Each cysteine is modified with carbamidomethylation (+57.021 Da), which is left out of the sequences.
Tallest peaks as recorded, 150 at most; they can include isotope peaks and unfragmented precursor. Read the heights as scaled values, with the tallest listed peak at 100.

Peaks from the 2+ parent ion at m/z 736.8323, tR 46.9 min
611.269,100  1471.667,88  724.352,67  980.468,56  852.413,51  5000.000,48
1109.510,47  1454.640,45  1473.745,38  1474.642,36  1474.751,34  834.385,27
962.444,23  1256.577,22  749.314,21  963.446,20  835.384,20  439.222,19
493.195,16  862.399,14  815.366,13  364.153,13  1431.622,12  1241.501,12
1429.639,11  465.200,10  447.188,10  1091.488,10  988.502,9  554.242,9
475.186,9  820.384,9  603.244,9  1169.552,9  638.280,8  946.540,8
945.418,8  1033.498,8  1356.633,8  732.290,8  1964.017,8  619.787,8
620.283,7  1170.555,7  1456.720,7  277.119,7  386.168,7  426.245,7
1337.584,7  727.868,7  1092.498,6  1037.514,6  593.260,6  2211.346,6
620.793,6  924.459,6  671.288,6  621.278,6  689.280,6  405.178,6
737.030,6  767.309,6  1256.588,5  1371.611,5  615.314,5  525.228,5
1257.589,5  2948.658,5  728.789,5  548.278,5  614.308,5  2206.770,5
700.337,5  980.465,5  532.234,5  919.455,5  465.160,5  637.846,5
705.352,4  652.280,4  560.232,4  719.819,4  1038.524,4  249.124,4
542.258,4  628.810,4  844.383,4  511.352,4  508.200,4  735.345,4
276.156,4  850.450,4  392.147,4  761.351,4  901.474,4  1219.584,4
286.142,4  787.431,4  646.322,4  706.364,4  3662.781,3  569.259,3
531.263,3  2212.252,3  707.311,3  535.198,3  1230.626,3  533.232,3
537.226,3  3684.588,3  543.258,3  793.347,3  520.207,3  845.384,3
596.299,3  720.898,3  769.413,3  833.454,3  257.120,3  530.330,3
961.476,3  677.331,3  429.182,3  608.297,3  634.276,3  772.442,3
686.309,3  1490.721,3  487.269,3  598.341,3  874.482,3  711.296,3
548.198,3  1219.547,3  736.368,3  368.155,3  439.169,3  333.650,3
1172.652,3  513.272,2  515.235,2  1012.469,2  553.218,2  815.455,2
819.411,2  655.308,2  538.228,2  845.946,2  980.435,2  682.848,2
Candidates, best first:
#1 TDFEQQLGDYEK, probability 99%
Calculated monoisotopic mass: 1471.6467 Da | Error: +2.3 ppm | Cleavages seen: 10 of 11 | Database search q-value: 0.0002 | Measured neutral mass: 1471.650 Da
What each peak is:
276.156	y_2
439.222	y_3
554.242	y_4
611.269	y_5
724.352	y_6
852.413	y_7
980.468	y_8
1109.510	y_9
1256.577	y_10
1371.611	y_11
686.309	y_11(2+)
364.153	b_3
493.195	b_4
749.314	b_6
862.399	b_7
537.226	y_4-NH3
593.260	y_5-H2O
619.787	y_10-H2O(2+)
475.186	b_4-H2O
603.244	b_5-H2O
732.290	b_6-NH3
844.383	b_7-H2O
465.200	a_4
249.124	int(FE-CO)
277.119	int(FE)
286.142	int(LGD)
368.155	int(EQQ-H2O)
386.168	int(EQQ)
392.147	int(DFE)
405.178	int(FEQ)
465.160	int(GDYE)
520.207	int(DFEQ)
538.228	y_4-NH3 iso1
620.283	y_10-H2O(2+) iso1
845.384	b_7-H2O iso1
1257.589	y_10 iso1

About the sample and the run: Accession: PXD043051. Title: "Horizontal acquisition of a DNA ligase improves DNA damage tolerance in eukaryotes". Source species: Adineta vaga. Experimental condition: material: whole animal soluble protein extract. Protein cleavage by trypsin. The measurements were made on timsTOF Pro.